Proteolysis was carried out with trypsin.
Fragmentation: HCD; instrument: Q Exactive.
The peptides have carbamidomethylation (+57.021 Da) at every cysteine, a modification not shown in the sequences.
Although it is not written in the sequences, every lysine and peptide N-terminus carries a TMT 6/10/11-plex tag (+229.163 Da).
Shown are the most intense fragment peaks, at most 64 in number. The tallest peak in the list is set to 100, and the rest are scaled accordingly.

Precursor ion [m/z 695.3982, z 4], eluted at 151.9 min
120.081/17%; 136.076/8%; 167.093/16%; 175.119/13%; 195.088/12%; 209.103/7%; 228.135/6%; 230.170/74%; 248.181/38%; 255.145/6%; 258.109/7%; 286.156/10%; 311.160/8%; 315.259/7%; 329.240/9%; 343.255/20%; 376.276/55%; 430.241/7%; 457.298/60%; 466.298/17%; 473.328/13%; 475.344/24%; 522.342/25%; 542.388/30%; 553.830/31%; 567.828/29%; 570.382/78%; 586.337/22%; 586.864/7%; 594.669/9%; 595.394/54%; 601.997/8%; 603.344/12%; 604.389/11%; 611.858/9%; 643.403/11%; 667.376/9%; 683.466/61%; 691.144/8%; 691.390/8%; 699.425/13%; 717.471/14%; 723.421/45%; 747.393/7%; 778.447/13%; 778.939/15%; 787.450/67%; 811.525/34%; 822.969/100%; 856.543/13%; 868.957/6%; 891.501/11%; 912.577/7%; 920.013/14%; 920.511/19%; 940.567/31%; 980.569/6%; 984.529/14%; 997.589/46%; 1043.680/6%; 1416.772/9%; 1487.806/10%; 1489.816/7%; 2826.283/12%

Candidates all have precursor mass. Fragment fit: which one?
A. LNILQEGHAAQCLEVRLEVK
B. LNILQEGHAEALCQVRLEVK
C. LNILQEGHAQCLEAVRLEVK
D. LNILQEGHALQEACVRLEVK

Selected: C, LNILQEGHAQCLEAVRLEVK. Series b and y, matched ions: 19 for A, 19 for B, 26 for C and 19 for D.

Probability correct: 99%
Peak identities: 376.276: y1, 475.344: y2, 604.389: y3, 717.471: y4, 1043.680: y7, 522.342: y7^2, 586.864: y8^2, 643.403: y9^2, 723.421: y10^2, 787.450: y11^2, 822.969: y12^2, 891.501: y13^2, 594.669: y13^3, 920.013: y14^2, 984.529: y15^2, 343.255: b1, 457.298: b2, 570.382: b3, 683.466: b4, 811.525: b5, 940.567: b6, 997.589: b7, 567.828: b8^2, 603.344: b9^2, 667.376: b10^2, 747.393: b11^2, 856.543: y5-NH3, 778.447: y11-H2O^2, 778.939: y11-NH3^2, 980.569: b7-NH3, 315.259: a1, 542.388: a3, 912.577: a6, 691.144: parent-NH3^4, 167.093: internal GH-CO, 195.088: internal GH, 209.103: internal HA, 228.135: internal NI, 258.109: internal QE, 230.170: cleaved tag, 691.390: parent-NH3^4 iso1, 920.511: y14^2 iso1